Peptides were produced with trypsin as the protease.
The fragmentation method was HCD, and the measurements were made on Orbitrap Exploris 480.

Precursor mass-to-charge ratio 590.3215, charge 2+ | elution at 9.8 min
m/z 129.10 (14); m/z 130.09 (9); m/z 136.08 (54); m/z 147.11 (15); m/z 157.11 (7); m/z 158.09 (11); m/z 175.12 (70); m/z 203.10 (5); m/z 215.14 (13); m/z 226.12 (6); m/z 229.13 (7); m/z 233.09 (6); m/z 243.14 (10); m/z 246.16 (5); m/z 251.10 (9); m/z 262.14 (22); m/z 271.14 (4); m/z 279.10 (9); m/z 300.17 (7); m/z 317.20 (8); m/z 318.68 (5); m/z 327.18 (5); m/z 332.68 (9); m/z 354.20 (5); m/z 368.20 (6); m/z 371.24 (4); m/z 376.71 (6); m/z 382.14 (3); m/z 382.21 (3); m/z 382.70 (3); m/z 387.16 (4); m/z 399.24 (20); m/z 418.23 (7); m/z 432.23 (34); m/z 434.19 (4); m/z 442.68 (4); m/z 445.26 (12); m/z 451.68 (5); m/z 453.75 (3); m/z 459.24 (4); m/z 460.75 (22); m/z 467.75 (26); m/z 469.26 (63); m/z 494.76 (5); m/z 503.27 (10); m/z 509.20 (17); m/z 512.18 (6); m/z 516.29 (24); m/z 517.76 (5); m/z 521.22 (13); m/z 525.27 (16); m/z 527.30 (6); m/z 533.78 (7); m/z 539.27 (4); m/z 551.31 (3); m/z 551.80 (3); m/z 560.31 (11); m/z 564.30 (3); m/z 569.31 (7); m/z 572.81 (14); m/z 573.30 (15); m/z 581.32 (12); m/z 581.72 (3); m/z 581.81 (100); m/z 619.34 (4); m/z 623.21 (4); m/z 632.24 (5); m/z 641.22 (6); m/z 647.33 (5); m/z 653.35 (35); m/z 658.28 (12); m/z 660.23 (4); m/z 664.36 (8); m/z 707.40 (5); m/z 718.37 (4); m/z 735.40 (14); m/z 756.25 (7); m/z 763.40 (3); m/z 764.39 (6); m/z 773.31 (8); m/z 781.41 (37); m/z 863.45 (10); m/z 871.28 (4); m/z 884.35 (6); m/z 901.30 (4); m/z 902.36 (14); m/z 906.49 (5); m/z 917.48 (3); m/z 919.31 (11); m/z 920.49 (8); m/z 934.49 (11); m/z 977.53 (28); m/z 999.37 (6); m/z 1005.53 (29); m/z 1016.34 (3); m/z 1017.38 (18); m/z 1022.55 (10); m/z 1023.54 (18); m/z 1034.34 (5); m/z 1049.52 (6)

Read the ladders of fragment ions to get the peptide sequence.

Precursor m/z 590.3215 at 2+ works out to 1178.628 Da neutral mass.

The y series is read from the C-terminus and starts from water plus a proton (19.018):
y1 175.12: +156.10 = R
y2 246.16: +71.04 = A
y3 317.20: +71.04 = A
y4 445.26: +128.06 = Q
y5 516.29: +71.03 = A
y6 653.35: +137.06 = H
y7 781.41: +128.06 = Q
The whole peptide (MH+) lies 398.23 above the last y ion, matching an unresolved gap

From a start of one proton (1.007), the b ions read from the N-terminal end:
b2 243.14: +242.13 = a gap, perhaps E + L/I, or K + N
b3 399.24: +156.10 = R
b4 527.30: +128.06 = Q
b5 664.36: +137.06 = H
b6 735.40: +71.04 = A
b7 863.45: +128.05 = Q
b8 934.49: +71.04 = A
b9 1005.53: +71.04 = A
Mass difference, last b ion to MH+ minus H2O: 156.10 = R

So far the sequence reads <242.13>RQHAQAAR, with masses in place of the unread parts.

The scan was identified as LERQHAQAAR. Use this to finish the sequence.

LE accounts for the 242.13 gap (calc. 242.127).
The peptide's calculated mass is 1178.627 Da.

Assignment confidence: 99%
Peak labels: 157.11 y(1)-H2O | 158.09 y(1)-NH3 | 175.12 y(1) | 215.14 a(2) | 229.13 y(2)-NH3 | 243.14 b(2) | 246.16 y(2) | 271.14 internal AQA | 300.17 y(3)-NH3 | 317.20 y(3) | 327.18 y(6)++ | 332.68 b(5)++ | 368.20 b(6)++ | 371.24 a(3) | 382.21 b(3)-NH3 | 382.70 y(7)-NH3++ | 399.24 b(3) | 432.23 b(7)++ | 445.26 y(4) | 459.24 b(8)-NH3++ | 460.75 y(8)-NH3++ | 467.75 b(8)++ | 469.26 y(8)++ | 494.76 b(9)-NH3++ | 503.27 b(9)++ | 516.29 y(5) | 525.27 y(9)-NH3++ | 527.30 b(4) | 533.78 y(9)++ | 581.32 precursor-H2O++ | 581.81 precursor-NH3++ | 647.33 b(5)-NH3 | 653.35 y(6) | 664.36 b(5) | 707.40 a(6) | 718.37 b(6)-NH3 | 735.40 b(6) | 764.39 y(7)-NH3 | 781.41 y(7) | 863.45 b(7) | 906.49 a(8) | 920.49 y(8)-NH3 | 934.49 b(8) | 977.53 a(9) | 1005.53 b(9) | 1049.52 y(9)-NH3